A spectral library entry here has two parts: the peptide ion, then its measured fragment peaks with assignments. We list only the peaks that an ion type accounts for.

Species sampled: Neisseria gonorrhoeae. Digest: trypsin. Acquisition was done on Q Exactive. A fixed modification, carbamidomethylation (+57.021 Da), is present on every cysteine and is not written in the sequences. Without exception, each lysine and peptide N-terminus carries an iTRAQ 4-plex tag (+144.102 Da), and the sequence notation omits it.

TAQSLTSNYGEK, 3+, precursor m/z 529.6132
136.076[39%] <imm(Y)>
145.109[34%] <cleaved tag>
202.082[5%] <int(SN)>
218.162[9%] <a1>
246.156[14%] <b1>
291.215[100%] <y1>
317.194[13%] <b2>
402.247[11%] <y2-H2O>
417.258[14%] <a3>
420.257[18%] <y2>
445.252[51%] <b3>
477.279[94%] <y3>
504.289[8%] <a4>
514.274[68%] <b4-H2O>
532.285[65%] <b4>
617.377[6%] <a5>
627.360[28%] <b5-H2O>
640.342[34%] <y4>
645.370[17%] <b5>
728.408[27%] <b6-H2O>
737.361[7%] <y5-NH3>
746.418[22%] <b6>
754.390[10%] <y5>
824.391[15%] <y6-NH3>
841.416[11%] <y6>
925.444[6%] <y7-NH3>
947.489[8%] <b8>
Est. probability: 0.99

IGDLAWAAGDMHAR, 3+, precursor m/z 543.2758
110.072[39%] <imm(H)>
145.109[24%] <cleaved tag>
158.093[5%] <y1-NH3>
159.092[76%] <imm(W)>
175.119[25%] <y1>
230.199[4%] <a1>
246.156[4%] <y2>
258.194[11%] <b1>
269.107[5%] <int(MH)>
366.188[4%] <y3-NH3>
383.216[5%] <y3>
430.241[100%] <b3>
497.236[3%] <y4-NH3>
514.253[33%] <y4>
614.365[83%] <b5>
629.291[4%] <y5>
686.303[34%] <y6>
757.335[37%] <y7>
828.377[35%] <y8>
Est. probability: 0.99

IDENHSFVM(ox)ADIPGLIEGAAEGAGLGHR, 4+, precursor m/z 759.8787
110.072[7%] <imm(H)>
120.081[7%] <imm(F)>
145.109[8%] <cleaved tag>
155.082[9%] <int(PG)>
175.119[9%] <y1>
268.166[8%] <int(IPG)>
369.199[3%] <y3>
539.305[5%] <y5>
588.309[5%] <a4>
616.300[6%] <b4>
667.365[21%] <y7>
701.812[4%] <b11-NH3++>
753.368[17%] <b5>
796.406[18%] <y8>
840.398[10%] <b6>
867.443[17%] <y9>
938.482[5%] <y10>
969.461[11%] <b7-H2O>
995.500[27%] <y11>
1086.534[15%] <b8>
1107.529[4%] <y12-NH3>
1124.548[21%] <y12>
1233.571[21%] <b9>
1355.631[12%] <b11-CH4SO>
1419.622[100%] <b11>
1532.718[40%] <b12>
1799.885[3%] <b15>
Est. probability: 0.99